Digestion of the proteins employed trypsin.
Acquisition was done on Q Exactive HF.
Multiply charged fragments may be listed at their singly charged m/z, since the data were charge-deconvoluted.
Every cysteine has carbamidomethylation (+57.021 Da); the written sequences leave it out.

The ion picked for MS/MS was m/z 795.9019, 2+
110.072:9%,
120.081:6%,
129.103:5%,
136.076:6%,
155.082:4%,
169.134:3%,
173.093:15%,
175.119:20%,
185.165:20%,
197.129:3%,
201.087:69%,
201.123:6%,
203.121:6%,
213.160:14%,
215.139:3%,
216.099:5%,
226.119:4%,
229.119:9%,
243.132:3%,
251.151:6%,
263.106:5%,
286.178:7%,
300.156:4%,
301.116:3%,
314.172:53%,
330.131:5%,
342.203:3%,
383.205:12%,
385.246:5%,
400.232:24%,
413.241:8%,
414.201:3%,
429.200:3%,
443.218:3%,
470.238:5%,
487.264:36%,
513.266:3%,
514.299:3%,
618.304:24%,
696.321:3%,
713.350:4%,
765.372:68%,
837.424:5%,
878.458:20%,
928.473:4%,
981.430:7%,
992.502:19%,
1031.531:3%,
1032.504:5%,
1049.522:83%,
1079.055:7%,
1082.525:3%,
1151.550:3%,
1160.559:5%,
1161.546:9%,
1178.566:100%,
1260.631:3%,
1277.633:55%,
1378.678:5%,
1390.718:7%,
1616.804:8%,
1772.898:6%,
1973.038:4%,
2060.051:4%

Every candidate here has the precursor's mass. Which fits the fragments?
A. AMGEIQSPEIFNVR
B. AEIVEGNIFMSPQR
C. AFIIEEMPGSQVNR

B, sequence AEIVEGNIFMSPQR.

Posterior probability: 0.99
What each peak is:
120.081: F immonium
173.093: a2
175.119: y1
185.165: int(IV-CO)
201.087: b2
201.123: int(VE-CO)
213.160: int(IV)
215.139: int(EI-CO)
226.119: int(PQ)
229.119: int(VE)
243.132: int(EI)
286.178: a3
301.116: int(EGN)
314.172: b3
342.203: int(EIV)
383.205: y3-NH3
385.246: a4
400.232: y3
413.241: b4
414.201: int(EGNI)
470.238: y4-NH3
487.264: y4
618.304: y5
696.321: b7-NH3
713.350: b7
765.372: y6
878.458: y7
992.502: y8
1032.504: y9-NH3
1049.522: y9
1160.559: y10-H2O
1161.546: y10-NH3
1178.566: y10
1277.633: y11
1390.718: y12